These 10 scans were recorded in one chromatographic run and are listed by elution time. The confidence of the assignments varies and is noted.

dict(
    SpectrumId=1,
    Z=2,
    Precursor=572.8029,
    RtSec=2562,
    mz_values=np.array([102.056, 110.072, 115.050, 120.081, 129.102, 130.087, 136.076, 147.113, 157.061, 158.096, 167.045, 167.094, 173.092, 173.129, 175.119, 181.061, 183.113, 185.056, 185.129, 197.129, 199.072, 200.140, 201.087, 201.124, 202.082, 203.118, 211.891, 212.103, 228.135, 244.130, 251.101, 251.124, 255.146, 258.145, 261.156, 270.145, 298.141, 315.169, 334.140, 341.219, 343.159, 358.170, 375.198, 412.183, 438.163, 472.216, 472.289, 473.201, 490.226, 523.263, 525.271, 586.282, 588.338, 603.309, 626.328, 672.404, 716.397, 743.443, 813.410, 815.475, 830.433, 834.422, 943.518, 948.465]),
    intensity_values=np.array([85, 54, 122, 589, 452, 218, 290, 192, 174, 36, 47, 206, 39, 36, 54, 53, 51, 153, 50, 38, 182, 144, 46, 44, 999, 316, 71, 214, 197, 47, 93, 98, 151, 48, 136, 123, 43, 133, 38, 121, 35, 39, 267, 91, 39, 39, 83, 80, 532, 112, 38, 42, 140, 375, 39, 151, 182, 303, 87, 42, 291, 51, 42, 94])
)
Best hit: SNINLLN[+0.9840]NNK - strong; or SNINLLNN[+0.9840]NK - very weak
These differ only in where the modification sits.
Assignments for the first candidate: 202.082 [b2]; 490.226 [y4]; 129.102 [y1-H2O]; 603.309 [y5]; 830.433 [y7]; 375.198 [y3]; 130.087 [y1-NH3]; 228.135 [int(NI)]; 147.113 [y1]; 716.397 [y6]; 185.056 [b2-NH3]; 200.140 [int(NI-CO)]; 261.156 [y2]; 315.169 [b3]; 341.219 [int(INL)]; 412.183 [b4-NH3]; 813.410 [y7-NH3]; 473.201 [y4-NH3]; 244.130 [y2-NH3]; 298.141 [b3-NH3]; 586.282 [y5-NH3]; 943.518 [y8]; 472.216 [y4-H2O]; 358.170 [y3-NH3]; 525.271 [b5-NH3]; 343.159 [int(LN[+0.9840]N)]

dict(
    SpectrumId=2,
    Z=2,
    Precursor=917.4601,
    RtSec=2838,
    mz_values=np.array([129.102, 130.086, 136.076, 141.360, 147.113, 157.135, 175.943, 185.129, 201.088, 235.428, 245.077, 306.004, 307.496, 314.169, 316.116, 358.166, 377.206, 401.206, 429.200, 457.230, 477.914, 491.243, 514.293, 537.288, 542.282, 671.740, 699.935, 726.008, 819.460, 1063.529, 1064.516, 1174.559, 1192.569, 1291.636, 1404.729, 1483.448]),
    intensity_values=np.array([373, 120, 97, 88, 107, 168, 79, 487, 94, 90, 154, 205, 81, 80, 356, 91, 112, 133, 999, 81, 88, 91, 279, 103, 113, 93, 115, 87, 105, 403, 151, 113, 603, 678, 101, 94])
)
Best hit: IAEDIVEDESKLNTEK selected as M+1 - very strong
Assignments: 429.200 [b4]; 1291.636 [y11]; 1192.569 [y10]; 185.129 [b2]; 1063.529 [y9]; 129.102 [y1-H2O]; 316.116 [int(AED)]; 157.135 [a2]; 245.077 [int(ED)]; 401.206 [a4]; 130.086 [y1-NH3]; 1174.559 [y10-H2O]; 542.282 [b5]; 377.206 [y3]; 147.113 [y1]; 819.460 [y7]; 1404.729 [y12]; 201.088 [int(AE)]; 491.243 [y4]; 457.230 [int(EDIV)]; 314.169 [b3]

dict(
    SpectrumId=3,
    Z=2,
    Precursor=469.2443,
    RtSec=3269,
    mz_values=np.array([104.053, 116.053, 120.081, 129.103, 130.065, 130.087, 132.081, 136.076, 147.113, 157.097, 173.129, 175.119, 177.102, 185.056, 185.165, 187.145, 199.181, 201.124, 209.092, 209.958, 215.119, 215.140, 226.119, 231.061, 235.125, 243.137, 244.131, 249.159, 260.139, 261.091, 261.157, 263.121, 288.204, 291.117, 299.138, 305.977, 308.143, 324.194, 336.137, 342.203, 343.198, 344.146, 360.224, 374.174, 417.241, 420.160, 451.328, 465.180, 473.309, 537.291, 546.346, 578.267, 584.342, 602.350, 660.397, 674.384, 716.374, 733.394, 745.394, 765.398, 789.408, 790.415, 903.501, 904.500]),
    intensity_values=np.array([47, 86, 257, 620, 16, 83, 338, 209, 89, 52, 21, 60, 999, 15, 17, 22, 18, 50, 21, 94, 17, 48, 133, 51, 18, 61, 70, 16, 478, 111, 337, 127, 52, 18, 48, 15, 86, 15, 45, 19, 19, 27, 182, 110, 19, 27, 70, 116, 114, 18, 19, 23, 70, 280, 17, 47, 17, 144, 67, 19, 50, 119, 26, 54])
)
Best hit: [+57.0215]-FMEIVNK - moderate
Assignments: 177.102 [a1]; 129.103 [y1-H2O]; 261.157 [y2]; 602.350 [y5]; 120.081 [imm. F]; 360.224 [y3]; 733.394 [y6]; 465.180 [b3]; 473.309 [y4]; 261.091 [int(ME)]; 374.174 [int(MEI)]; 147.113 [y1]; 308.143 [a2]; 130.087 [y1-NH3]; 244.131 [y2-NH3]; 584.342 [y5-H2O]; 104.053 [imm. M]; 336.137 [b2]; 578.267 [b4]; 342.203 [int(EIV)]; 343.198 [y3-NH3]; 716.374 [y6-NH3]; 324.194 [int(EIV-H2O)]

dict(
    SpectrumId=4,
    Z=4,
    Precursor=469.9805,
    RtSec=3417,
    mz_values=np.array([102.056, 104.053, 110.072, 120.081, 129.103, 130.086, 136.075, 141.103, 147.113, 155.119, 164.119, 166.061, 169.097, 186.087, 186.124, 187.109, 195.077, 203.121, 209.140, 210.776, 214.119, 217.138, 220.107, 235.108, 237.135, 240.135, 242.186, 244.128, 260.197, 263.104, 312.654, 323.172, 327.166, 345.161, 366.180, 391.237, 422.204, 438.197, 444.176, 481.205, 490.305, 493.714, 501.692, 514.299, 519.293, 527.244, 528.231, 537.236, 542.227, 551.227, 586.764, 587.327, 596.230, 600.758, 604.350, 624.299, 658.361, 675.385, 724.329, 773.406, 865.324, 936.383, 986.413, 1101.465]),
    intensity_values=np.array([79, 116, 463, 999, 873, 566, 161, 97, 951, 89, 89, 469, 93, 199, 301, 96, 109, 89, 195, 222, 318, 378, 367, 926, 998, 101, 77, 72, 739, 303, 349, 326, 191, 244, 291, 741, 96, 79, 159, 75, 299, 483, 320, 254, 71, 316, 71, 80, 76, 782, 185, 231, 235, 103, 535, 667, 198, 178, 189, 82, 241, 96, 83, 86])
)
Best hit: VHEDDKFDDVANVMIK selected as M+2 - very strong
Assignments: 120.081 [imm. F]; 237.135 [b2]; 147.113 [y1]; 235.108 [int(FD-CO)]; 129.103 [y1-H2O]; 551.227 [b9++]; 391.237 [y3]; 260.197 [y2]; 130.086 [y1-NH3]; 604.350 [y5]; 493.714 [b8++]; 110.072 [imm. H]; 214.119 [int(NV)]; 263.104 [int(FD)]; 186.124 [int(NV-CO)]; 490.305 [y4]; 366.180 [b3]; 345.161 [int(NVM)]; 596.230 [b5]; 587.327 [y5-NH3]; 186.087 [int(AN)]; 658.361 [y6-NH3]; 209.140 [a2]; 724.329 [b6]; 675.385 [y6]; 104.053 [imm. M]; 600.758 [b10++]; 986.413 [b8]; 102.056 [imm. E]; 242.186 [y2-H2O]; 542.227 [b9-H2O++]; 481.205 [b4]; 244.128 [int(DK)]

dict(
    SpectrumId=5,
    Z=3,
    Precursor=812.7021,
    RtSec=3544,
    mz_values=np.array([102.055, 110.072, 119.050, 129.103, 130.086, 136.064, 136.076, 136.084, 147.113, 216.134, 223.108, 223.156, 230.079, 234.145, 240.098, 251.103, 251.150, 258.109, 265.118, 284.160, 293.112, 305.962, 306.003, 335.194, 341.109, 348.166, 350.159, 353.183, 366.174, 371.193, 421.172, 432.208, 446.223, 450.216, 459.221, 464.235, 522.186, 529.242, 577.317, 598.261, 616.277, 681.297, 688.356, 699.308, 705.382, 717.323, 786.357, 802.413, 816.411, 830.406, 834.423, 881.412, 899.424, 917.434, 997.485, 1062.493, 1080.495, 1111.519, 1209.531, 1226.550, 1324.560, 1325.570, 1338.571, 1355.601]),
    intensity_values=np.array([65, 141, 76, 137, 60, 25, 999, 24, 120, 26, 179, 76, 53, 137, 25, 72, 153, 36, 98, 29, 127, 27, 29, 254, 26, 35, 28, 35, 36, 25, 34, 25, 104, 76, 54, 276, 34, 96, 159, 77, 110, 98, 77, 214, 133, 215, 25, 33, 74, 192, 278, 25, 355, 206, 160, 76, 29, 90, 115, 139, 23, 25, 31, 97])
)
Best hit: HLDYSTLSYEDNYEQIETSK selected as M+1 - very strong
Assignments: 136.076 [imm. Y]; 899.424 [b8-H2O]; 834.423 [y7]; 464.235 [y4]; 335.194 [y3]; 717.323 [b6]; 699.308 [b6-H2O]; 917.434 [b8]; 830.406 [b7]; 223.108 [int(YS-CO)]; 997.485 [y8]; 577.317 [y5]; 251.150 [b2]; 110.072 [imm. H]; 1226.550 [y10]; 129.103 [y1-H2O]; 234.145 [y2]; 705.382 [y6]; 293.112 [int(YE)]; 147.113 [y1]; 1209.531 [b10]; 616.277 [b5]; 446.223 [y4-H2O]; 265.118 [int(YE-CO)]; 1355.601 [y11]; 529.242 [b4]; 1111.519 [y9]; 688.356 [y6-NH3]; 598.261 [b5-H2O]; 223.156 [a2]; 450.216 [b8-H2O++]; 1062.493 [b9-H2O]; 816.411 [y7-H2O]; 251.103 [int(YS)]; 102.055 [imm. E]; 130.086 [y1-NH3]; 459.221 [b8++]; 230.079 [int(DN)]; 258.109 [int(EQ)]; 366.174 [b3]; 353.183 [int(EQI-H2O)]; 348.166 [b3-H2O]; 522.186 [int(YEDN)]; 421.172 [int(YEQ)]; 802.413 [a7]; 1338.571 [y11-NH3]; 1080.495 [b9]; 350.159 [b6-H2O++]; 216.134 [y2-H2O]; 1325.570 [b11 isotope]; 371.193 [int(EQI)]; 240.098 [int(EQ-H2O)]; 1324.560 [b11]

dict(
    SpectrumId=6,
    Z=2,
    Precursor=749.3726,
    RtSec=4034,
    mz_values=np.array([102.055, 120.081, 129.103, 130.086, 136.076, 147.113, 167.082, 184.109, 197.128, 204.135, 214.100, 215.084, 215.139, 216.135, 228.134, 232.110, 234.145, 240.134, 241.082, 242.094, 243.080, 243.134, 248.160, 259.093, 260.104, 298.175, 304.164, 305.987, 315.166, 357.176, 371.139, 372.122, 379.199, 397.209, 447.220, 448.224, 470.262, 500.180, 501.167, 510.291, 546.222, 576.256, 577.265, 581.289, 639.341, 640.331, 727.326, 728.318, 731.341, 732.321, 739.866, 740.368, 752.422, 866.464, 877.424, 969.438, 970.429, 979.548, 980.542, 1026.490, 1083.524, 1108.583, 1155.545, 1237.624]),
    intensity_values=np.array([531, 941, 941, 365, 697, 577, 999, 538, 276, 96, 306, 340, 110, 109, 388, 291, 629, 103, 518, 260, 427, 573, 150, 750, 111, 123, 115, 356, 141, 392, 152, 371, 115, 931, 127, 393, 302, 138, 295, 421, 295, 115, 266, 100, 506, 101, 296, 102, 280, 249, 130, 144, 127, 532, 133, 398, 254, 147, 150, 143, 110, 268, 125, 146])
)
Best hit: QMEEINIEIYSK selected as M+1 - very strong
Assignments: 129.103 [y1-H2O]; 397.209 [y3]; 259.093 [int(EE)]; 136.076 [imm. Y]; 234.145 [y2]; 147.113 [y1]; 243.134 [int(EI)]; 866.464 [y7]; 102.055 [imm. E]; 241.082 [int(EE-H2O)]; 639.341 [y5]; 243.080 [b2-NH3]; 510.291 [y4]; 969.438 [b8-H2O]; 357.176 [int(EIN)]; 228.134 [int(IN)]; 372.122 [b3-NH3]; 130.086 [y1-NH3]; 470.262 [int(EINI)]; 501.167 [b4-NH3]; 232.110 [a2]; 1108.583 [y9]; 242.094 [b2-H2O]; 970.429 [b8-NH3]; 371.139 [b3-H2O]; 979.548 [y8]; 1237.624 [y10]; 740.368 [precursor-NH3++]; 500.180 [b4-H2O]; 739.866 [precursor-H2O++]; 752.422 [y6]; 379.199 [y3-H2O]; 260.104 [b2]; 215.139 [int(EI-CO)]; 216.135 [y2-H2O]

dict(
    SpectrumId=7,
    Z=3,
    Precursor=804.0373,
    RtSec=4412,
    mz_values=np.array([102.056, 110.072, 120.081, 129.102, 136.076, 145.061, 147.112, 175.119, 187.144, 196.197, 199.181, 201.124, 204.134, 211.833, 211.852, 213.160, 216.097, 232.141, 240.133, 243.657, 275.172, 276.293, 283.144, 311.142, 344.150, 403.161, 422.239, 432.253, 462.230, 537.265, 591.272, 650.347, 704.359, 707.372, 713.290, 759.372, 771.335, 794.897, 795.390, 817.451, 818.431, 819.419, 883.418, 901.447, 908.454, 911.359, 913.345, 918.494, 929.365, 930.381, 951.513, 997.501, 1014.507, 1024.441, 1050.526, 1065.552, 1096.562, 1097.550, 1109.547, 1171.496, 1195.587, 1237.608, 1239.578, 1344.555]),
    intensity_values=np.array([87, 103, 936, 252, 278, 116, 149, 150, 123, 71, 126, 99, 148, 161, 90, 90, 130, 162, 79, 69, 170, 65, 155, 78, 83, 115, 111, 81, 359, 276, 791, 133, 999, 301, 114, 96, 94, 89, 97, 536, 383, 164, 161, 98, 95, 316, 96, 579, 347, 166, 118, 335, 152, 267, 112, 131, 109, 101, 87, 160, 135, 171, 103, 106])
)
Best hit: VETHMDESIEN[+0.9840]GFTLIETEGR selected as M+2 - strong
Assignments: 704.359 [y6]; 120.081 [imm. F]; 591.272 [y5]; 918.494 [y8]; 817.451 [y7]; 462.230 [y4]; 929.365 [b8]; 911.359 [b8-H2O]; 1024.441 [b9-H2O]; 1237.608 [y11]; 232.141 [y2]; 1171.496 [b10]; 175.119 [y1]; 1065.552 [y9]; 713.290 [b6]; 110.072 [imm. H]; 201.124 [a2]; 102.056 [imm. E]; 344.150 [y3-NH3]

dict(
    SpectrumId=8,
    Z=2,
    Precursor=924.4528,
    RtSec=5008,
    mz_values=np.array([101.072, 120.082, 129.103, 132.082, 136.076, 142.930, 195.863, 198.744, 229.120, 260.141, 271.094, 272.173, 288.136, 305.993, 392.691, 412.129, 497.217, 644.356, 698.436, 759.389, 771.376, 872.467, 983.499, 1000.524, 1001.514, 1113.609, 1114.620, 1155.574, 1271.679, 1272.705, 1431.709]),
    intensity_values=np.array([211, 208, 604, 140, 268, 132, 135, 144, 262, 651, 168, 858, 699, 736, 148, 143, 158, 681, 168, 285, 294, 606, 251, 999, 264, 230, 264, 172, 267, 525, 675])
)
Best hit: TWQC[+57.0215]GTIQLDMQLPR selected as M+1 - very strong
Assignments: 1000.524 [y8]; 272.173 [y2]; 288.136 [b2]; 644.356 [y5]; 1431.709 [y12]; 260.141 [a2]; 872.467 [y7]; 771.376 [y13-H2O++]; 759.389 [y6]; 1271.679 [y11]; 1114.620 [y9 isotope]; 229.120 [int(LD)]; 983.499 [y8-NH3]; 1113.609 [y9]; 101.072 [imm. Q]

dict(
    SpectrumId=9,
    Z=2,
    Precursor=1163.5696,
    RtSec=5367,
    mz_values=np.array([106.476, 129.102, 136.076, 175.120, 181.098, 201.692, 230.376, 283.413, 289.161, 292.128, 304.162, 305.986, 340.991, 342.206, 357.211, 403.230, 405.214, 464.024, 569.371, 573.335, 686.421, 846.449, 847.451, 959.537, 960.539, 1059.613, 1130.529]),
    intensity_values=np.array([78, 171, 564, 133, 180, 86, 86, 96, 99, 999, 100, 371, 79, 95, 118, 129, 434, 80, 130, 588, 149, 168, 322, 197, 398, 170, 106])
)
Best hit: YQLIDM[+15.9949]NNEEVLC[+57.0215]IGLVER selected as M+2 - very strong
Assignments: 292.128 [b2]; 573.335 [y5]; 136.076 [imm. Y]; 405.214 [b3]; 960.539 [y8 isotope]; 847.451 [y7 isotope]; 959.537 [y8]; 846.449 [y7]; 686.421 [y6]; 175.120 [y1]; 403.230 [y3]; 304.162 [y2]

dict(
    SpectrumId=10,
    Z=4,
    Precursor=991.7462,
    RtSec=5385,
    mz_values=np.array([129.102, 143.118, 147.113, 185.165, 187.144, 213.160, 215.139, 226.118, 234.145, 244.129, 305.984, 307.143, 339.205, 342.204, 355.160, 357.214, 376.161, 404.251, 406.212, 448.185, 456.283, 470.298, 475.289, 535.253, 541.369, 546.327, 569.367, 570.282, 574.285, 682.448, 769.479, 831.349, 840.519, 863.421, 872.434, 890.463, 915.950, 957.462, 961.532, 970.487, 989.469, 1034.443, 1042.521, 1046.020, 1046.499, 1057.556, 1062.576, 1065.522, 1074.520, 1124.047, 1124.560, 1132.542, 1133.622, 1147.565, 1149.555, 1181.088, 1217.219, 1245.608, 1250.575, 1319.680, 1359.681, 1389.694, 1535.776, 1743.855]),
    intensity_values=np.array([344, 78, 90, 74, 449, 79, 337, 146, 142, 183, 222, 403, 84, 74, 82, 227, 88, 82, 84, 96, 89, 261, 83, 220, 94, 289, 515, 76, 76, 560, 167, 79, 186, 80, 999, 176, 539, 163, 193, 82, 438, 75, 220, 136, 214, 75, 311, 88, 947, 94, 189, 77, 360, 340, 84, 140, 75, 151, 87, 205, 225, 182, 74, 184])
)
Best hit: KDIIVLSAGC[+57.0215]STGGLENVGLM[+15.9949]SPGAEELAGENLKEVC[+57.0215]K selected as M+2 - very strong
Assignments: 872.434 [y16++]; 1074.520 [y20++]; 682.448 [b6]; 915.950 [y17++]; 569.367 [b5]; 989.469 [y18++]; 307.143 [y2]; 129.102 [y1-H2O]; 1147.565 [y10]; 470.298 [b4]; 357.214 [b3]; 1359.681 [b14]; 1042.521 [y20-CH4SO++]; 535.253 [y4]; 840.519 [b8]; 1743.855 [y16]; 244.129 [b2]; 1389.694 [y12]; 890.463 [y7]; 769.479 [b7]; 957.462 [y18-CH4SO++]; 1245.608 [y23++]; 226.118 [b2-H2O]; 1181.088 [y22++]; 1046.020 [y19++]; 541.369 [a5]; 1124.047 [y21++]; 147.113 [y1]; 1065.522 [y20-H2O++]; 339.205 [b3-H2O]; 1149.555 [b23-H2O++]; 406.212 [y3]; 355.160 [int(PGAE)]; 863.421 [y16-H2O++]; 213.160 [int(IV)]; 574.285 [y10++]; 1057.556 [b10]; 185.165 [int(IV-CO)]; 342.204 [int(DII)]

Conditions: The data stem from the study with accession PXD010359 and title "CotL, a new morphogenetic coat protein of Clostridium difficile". Sample source (organism): Clostridioides difficile 630. The study characterises CotL, a spore coat protein of Clostridioides difficile needed for assembly of the spore coat and exosporium. Shotgun proteomics of purified spores was used to identify spore proteins. Only one run, from strain 630 spores, is deposited here. Sample details: strain: 630; material: spores; extract: total spore proteins, urea 8 M. The peptides result from digestion with trypsin. Fragmentation was carried out by HCD, with Q Exactive HF as the instrument.